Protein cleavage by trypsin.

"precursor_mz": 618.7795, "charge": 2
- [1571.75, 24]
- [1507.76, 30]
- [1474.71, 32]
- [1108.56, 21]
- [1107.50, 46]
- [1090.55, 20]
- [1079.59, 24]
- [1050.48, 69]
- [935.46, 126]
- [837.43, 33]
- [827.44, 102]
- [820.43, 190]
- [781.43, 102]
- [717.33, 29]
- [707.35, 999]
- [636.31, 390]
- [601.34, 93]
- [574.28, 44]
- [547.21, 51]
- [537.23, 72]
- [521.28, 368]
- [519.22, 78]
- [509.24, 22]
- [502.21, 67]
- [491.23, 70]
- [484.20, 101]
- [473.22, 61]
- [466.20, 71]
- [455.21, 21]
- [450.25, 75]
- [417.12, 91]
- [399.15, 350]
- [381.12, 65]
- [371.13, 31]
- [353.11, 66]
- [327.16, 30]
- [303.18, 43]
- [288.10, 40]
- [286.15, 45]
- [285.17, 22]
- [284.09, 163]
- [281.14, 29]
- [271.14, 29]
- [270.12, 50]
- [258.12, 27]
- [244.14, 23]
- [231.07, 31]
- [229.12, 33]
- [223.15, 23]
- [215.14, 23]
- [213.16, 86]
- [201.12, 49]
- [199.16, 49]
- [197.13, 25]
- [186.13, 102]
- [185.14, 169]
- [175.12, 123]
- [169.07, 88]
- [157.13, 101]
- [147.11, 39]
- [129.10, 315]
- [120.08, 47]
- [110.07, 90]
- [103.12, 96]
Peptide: EGDDIADAFQR [99%]
Calculated mass: 1235.5418 Da; Explained intensity: 42%; Backbone bonds with an ion: 9 of 10; Neutral mass: 1235.544 Da
Annotation:
| m/z | ion |
|---|---|
| 707.35 | y6 |
| 636.31 | y5 |
| 521.28 | y4 |
| 820.43 | y7 |
| 935.46 | y8 |
| 417.12 | b4 |
| 450.25 | y3 |
| 1050.48 | y9 |
| 120.08 | F immonium |
| 1107.50 | y10 |
| 286.15 | y2-17 |
| 303.18 | y2 |
| 285.17 | y2-18 |